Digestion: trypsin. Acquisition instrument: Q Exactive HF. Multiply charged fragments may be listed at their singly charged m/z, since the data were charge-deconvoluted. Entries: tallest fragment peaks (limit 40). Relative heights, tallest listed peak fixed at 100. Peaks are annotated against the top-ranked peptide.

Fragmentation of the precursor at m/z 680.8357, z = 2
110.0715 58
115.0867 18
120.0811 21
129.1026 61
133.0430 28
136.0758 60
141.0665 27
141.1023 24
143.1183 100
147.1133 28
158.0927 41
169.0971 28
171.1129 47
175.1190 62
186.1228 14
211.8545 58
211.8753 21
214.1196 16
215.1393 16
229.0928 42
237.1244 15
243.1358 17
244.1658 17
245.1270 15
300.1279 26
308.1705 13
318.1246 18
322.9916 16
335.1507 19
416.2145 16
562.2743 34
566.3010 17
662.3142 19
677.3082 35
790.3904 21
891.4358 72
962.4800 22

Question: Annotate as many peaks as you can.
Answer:
133.0430,imm C(cam)
143.1183,a2
158.0927,y1-17
171.1129,b2
175.1190,y1
186.1228,int VN-28
214.1196,int VN
215.1393,int TI
229.0928,int NN
318.1246,y2-17
335.1507,y2
562.2743,y4
677.3082,y5
790.3904,y6
891.4358,y7
962.4800,y8

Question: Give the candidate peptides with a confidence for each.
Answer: AVNNATIDNIC[+57.0215]R [0.99]

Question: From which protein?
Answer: XRE family transcriptional regulator (E6A55_04170, A0AAE5ZBK9), residues 49 to 60.

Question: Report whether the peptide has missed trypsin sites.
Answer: No.

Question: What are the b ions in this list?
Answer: b2.

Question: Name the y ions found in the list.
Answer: y1, y2, y4, y5, y6, y7 and y8.